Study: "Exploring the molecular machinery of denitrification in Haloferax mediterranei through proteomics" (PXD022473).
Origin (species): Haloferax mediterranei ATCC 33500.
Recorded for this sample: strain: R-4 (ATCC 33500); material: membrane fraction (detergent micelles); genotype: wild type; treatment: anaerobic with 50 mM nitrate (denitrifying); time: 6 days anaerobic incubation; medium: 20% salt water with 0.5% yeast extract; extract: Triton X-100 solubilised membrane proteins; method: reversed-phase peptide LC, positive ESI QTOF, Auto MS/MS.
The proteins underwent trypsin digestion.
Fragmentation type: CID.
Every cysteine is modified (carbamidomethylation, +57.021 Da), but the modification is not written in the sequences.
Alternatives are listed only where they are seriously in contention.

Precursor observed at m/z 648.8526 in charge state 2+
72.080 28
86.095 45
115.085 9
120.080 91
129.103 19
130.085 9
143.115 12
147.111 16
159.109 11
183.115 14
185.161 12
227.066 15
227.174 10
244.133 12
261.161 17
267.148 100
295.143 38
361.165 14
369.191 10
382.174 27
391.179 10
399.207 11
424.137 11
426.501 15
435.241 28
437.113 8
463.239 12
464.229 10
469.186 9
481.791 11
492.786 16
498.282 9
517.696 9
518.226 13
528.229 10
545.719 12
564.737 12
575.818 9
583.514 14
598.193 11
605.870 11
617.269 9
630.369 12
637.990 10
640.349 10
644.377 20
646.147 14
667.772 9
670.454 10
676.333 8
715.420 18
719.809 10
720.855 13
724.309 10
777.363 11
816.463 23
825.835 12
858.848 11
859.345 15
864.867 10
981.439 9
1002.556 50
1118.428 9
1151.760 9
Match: FFSVTAPLMGVK
Est. probability: 99%
Other candidates: none found
Chemical formula: C62H97N13O15S | Theoretical neutral mass: 1295.6948 Da | Error: -3.2 ppm | Cleavages seen: 6 of 11 | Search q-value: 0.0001 | Residues the ladder does not order: P7-V11
Ion assignments: 72.080 (Imm-V); 86.095 (Imm-L/I); 120.080 (Imm-F); 129.103 (y1-H2O); 130.085 (y1-NH3); 147.111 (y1); 267.148 (a2); 295.143 (b2); 382.174 (b3); 399.207 (int(PLMG)); 463.239 (b4-H2O); 492.786 (y10-H2O 2+); 644.377 (y6); 715.420 (y7); 816.463 (y8); 1002.556 (y10)